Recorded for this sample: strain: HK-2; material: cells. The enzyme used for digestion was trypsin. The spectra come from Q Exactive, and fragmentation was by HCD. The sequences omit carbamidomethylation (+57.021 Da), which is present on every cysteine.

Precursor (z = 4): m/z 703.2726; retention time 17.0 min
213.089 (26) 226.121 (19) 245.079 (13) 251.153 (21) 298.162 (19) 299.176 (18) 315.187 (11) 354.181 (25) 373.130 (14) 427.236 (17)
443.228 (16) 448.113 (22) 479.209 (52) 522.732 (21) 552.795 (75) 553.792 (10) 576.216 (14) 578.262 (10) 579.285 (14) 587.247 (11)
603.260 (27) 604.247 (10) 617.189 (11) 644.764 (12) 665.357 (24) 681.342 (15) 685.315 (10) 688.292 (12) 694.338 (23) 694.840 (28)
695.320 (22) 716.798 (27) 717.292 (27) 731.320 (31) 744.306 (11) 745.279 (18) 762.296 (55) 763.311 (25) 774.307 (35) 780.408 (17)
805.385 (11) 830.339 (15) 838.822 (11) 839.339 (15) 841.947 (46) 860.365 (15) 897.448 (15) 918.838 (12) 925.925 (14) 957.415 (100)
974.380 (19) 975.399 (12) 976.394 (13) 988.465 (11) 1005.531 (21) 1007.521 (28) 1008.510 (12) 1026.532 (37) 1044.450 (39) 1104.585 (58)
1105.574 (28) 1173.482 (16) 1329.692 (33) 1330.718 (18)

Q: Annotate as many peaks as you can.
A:
443.228,y3+
603.260,y4+
731.320,y5+
860.365,y6+
957.415,y7+
479.209,y7++
1044.450,y8+
522.732,y8++
1173.482,y9+
587.247,y9++
644.764,y10++
688.292,y11++
716.798,y12++
774.307,y13++
838.822,y14++
918.838,y15++
315.187,b2+
762.296,b6+
974.380,b8+
298.162,b2-NH3+
745.279,b6-NH3+
373.130,b6-NH3++

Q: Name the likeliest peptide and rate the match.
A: WKCDGDPDCEDGSDESPEQCHMR (confidence 99%)

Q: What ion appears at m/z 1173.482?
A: The peak at m/z 1173.482 is the ion y9+, which here means the last 9 residues (ESPEQCHMR), charge 1+.

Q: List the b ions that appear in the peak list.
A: b2, b6 and b8.

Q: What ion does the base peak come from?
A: You are looking at y7+ at m/z 957.415, which corresponds to the last 7 residues (PEQCHMR), charge 1+.